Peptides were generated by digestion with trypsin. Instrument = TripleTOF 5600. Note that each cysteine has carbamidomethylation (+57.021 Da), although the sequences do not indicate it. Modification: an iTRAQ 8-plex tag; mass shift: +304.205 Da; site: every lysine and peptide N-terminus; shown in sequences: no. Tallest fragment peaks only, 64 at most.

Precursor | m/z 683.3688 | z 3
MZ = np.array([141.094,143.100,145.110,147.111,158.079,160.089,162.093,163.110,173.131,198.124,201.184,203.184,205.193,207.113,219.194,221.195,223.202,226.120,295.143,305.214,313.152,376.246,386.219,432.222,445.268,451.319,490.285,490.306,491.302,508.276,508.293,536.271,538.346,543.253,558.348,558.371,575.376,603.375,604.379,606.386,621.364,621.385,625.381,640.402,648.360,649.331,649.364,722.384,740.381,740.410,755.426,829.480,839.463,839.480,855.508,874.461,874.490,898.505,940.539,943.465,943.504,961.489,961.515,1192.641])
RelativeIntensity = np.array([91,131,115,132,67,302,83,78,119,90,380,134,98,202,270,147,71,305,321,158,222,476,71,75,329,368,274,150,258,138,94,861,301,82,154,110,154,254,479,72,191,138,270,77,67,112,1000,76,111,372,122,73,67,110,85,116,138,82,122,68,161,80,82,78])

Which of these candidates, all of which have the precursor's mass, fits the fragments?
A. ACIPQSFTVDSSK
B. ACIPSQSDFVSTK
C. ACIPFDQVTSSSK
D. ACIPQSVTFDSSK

Candidate A.

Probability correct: 99%
Peak labels:
451.319,y1
538.346,y2
625.381,y3
740.410,y4
839.480,y5
940.539,y6
376.246,b1
536.271,b2
649.364,b3
874.490,b5
961.515,b6
943.504,b6-H2O
508.293,a2
621.364,a3
313.152,PQS internal
305.214,intact tag